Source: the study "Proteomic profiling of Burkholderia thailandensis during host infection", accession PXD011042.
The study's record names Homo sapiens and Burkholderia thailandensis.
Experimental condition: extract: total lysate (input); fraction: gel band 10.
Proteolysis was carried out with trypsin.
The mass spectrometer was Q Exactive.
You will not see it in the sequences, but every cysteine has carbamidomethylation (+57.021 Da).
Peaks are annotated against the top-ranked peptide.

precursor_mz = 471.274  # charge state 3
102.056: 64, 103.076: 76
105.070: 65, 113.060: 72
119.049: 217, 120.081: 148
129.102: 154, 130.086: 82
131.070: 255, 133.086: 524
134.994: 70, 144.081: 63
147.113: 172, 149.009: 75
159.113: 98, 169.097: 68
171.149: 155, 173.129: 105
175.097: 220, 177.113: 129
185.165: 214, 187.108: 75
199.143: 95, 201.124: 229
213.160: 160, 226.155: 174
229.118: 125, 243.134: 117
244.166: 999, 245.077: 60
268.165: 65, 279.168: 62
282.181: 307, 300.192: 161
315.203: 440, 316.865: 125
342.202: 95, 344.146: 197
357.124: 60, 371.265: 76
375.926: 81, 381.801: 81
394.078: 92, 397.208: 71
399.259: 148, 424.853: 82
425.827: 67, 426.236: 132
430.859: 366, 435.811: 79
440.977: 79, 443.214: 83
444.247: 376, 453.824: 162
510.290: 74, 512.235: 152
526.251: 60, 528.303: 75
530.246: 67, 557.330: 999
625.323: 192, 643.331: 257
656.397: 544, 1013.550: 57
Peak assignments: 147.113: y1+ +K | 244.166: y2+ +P | 315.203: y3+ +A | 444.247: y4+ +E | 557.330: y5+ +L | 279.168: y5++ | 656.397: y6+ +V | 1013.550: y9+ +EDI | 201.124: b2+ +LS | 300.192: b3+ +V | 399.259: b4+ +V | 528.303: b5+ +E | 643.331: b6+ +D | 129.102: y1-H2O+ | 130.086: y1-NH3+ | 226.155: y2-H2O+ | 426.236: y4-H2O+ | 282.181: b3-H2O+ | 510.290: b5-H2O+ | 625.323: b6-H2O+ | 173.129: a2+ | 371.265: a4+ | 159.113: SV-CO internal | 169.097: AP internal | 171.149: VV-CO internal | 185.165: IV-CO internal | 187.108: SV internal | 199.143: VV internal | 213.160: IV internal | 229.118: VE internal | 243.134: LE internal | 245.077: ED internal | 342.202: VLE internal | 344.146: VED internal | 443.214: VVED internal | 102.056: imm E
Sequence: LSVVEDIVLEAPK (confidence 0.99)
Modifications: none | Chemical formula: C64H110N14O21 | From protein: Large ribosomal subunit protein uL4 (rplD, Q2SU28) | Position in protein: 123-135 | Organism: Burkholderia thailandensis | Residues whose order the peaks leave open: L1-S2